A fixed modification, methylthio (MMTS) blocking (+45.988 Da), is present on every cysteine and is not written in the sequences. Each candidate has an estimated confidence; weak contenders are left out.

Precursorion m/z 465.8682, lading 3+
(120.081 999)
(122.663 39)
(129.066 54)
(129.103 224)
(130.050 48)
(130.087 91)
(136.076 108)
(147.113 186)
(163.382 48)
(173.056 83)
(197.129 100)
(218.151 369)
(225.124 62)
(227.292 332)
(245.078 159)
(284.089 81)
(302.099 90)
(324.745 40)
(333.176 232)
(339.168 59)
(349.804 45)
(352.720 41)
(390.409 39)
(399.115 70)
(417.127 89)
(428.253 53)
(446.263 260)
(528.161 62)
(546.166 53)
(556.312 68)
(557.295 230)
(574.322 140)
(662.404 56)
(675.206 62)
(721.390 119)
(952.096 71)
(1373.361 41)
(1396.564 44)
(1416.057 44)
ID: DGEDEEFQIDAK - high
Modifications: none
Formula: C58H86N14O26
Mass error: -0.7 ppm
Bond coverage: 10 of 11
Neutral mass: 1394.583 Da
Peak identities:
- imm. F, 120.081
- y1-H2O, 129.103
- y1-NH3, 130.087
- y1, 147.113
- b2, 173.056
- y2, 218.151
- internal-ED, 245.078
- b3-H2O, 284.089
- b3, 302.099
- y3, 333.176
- b4-H2O, 399.115
- b4, 417.127
- y4-H2O, 428.253
- y4, 446.263
- b5-H2O, 528.161
- b5, 546.166
- y5-H2O, 556.312
- y5-NH3, 557.295
- y5, 574.322
- b6, 675.206
- y6, 721.390

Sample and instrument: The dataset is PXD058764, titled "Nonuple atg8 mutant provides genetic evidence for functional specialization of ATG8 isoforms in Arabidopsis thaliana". Taxon: Arabidopsis thaliana. The sample was digested using trypsin. Instrument used: Orbitrap Exploris 480. Fragmentation used: HCD.